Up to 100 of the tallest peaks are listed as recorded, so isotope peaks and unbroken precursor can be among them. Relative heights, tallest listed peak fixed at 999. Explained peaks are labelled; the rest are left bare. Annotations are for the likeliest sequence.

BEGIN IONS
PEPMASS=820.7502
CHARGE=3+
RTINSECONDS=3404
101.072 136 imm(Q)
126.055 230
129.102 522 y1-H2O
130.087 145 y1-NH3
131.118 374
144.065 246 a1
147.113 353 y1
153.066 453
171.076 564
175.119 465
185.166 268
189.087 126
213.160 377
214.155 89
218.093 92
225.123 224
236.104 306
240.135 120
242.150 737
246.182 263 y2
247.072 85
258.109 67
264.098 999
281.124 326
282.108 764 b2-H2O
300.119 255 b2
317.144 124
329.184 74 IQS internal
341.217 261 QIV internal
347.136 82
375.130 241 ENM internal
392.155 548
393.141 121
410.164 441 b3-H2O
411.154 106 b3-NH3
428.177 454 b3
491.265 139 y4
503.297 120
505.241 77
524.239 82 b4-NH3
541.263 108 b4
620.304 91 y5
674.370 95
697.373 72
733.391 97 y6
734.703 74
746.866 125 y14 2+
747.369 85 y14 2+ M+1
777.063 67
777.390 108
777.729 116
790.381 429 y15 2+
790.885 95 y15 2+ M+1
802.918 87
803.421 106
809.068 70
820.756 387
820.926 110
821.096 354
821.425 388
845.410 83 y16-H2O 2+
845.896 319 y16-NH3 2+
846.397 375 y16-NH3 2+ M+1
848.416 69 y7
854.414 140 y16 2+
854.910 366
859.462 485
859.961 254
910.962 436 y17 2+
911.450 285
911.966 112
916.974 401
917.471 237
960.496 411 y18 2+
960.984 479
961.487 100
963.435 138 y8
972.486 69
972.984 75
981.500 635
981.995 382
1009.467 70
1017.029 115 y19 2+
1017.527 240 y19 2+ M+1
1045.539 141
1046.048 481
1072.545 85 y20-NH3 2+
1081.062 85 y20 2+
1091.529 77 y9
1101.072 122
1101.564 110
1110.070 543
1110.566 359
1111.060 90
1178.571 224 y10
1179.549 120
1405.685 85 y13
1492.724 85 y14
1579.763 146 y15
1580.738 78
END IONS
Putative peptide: [Acetyl]-EQQIVIQSSGGLSKDDIENMVK (likely)
Observed mass: 2459.229 Da

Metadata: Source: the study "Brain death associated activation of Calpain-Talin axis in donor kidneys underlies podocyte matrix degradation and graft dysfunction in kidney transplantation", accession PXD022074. The biological source of the sample is Homo sapiens. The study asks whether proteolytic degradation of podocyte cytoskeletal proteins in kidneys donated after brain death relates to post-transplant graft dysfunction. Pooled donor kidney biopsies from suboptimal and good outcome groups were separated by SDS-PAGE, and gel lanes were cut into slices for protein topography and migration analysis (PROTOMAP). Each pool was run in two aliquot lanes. Conditions of this sample: run type: fraction series; material: kidney cortex biopsy, pooled; fraction: gel slice 10. The protease used was trypsin. Instrument: Q Exactive HF.